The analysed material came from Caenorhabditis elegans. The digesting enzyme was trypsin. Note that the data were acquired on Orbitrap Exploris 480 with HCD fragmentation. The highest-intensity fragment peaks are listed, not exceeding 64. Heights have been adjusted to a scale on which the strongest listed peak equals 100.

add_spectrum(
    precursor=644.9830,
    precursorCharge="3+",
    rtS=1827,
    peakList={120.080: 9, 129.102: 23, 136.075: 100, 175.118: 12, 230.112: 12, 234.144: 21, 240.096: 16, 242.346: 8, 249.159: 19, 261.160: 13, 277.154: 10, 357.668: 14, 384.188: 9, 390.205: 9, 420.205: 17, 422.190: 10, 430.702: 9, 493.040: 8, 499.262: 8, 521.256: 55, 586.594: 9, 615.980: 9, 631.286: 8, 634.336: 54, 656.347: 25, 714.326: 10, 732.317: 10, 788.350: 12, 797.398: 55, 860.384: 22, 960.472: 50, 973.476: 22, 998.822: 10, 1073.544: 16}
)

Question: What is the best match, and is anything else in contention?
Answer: MKENQTQIYYITGESK (confident)

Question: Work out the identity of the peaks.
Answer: 234.144 = y2, 420.205 = y4, 521.256 = y5, 634.336 = y6, 797.398 = y7, 960.472 = y8, 1073.544 = y9, 631.286 = b5, 860.384 = b7, 430.702 = b7²⁺, 973.476 = b8, 129.102 = y1-H2O, 390.205 = y7-H2O²⁺, 714.326 = b6-H2O, 357.668 = b6-H2O²⁺, 422.190 = b7-NH3²⁺, 230.112 = int(QT), 249.159 = int(IY-CO), 277.154 = int(IY), 136.075 = immonium Y

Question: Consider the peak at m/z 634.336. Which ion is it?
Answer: It is y6 at m/z 634.336: the last 6 residues (ITGESK), charge 1+.